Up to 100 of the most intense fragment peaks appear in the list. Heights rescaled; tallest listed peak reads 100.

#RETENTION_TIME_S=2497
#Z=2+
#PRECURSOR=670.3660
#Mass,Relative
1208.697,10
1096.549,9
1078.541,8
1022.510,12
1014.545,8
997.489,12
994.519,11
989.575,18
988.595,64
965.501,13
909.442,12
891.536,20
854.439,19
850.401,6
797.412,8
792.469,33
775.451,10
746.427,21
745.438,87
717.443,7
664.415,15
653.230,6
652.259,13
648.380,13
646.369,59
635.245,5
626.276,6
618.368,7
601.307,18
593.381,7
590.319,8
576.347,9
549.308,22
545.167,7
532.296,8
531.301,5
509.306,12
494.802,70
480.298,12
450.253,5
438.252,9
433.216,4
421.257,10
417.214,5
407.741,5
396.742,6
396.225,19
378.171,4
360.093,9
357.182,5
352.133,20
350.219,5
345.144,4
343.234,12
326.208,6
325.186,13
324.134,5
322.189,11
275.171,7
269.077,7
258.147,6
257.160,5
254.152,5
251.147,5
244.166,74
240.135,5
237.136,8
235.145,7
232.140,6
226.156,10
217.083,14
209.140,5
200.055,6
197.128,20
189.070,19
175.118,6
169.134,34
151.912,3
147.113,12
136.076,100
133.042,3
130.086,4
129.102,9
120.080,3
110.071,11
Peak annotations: imm(H) at 110.071, y1-H2O at 129.102, y1-NH3 at 130.086, imm(Y) at 136.076, y1 at 147.113, internal-PV-CO at 169.134, b2 at 189.070, internal-PV at 197.128, internal-HV-CO at 209.140, y2-H2O at 226.156, internal-HV at 237.136, y2 at 244.166, internal-AIH at 322.189, a3 at 324.134, internal-PVQ at 325.186, y3-NH3 at 326.208, y3 at 343.234, internal-IHV at 350.219, b3 at 352.133, internal-PVQA at 396.225, y7(2+) at 396.742, internal-GYPV at 417.214, internal-AIHV at 421.257, y4 at 480.298, y9(2+) at 494.802, internal-PVQAI at 509.306, y5-NH3 at 576.347, y5 at 593.381, internal-PVQAIH at 646.369, y6 at 664.415, y7-NH3 at 775.451, y7 at 792.469, y8 at 891.536, y9 at 988.595, b9 at 997.489, b10-H2O at 1078.541, b10 at 1096.549, y11 at 1208.697
Proposed peptides: {"MGYPVQAIHVPK": "very strong, 99%"}
Chemical formula: C62H98N16O15S | Calculated monoisotopic mass: 1338.7118 Da | Precursor error: +4.2 ppm | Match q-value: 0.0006 | Precursor neutral mass: 1338.717 Da

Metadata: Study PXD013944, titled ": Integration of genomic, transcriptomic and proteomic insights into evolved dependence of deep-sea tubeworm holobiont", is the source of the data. The protein sample was treated with trypsin for digestion. Spectra were acquired on LTQ Orbitrap.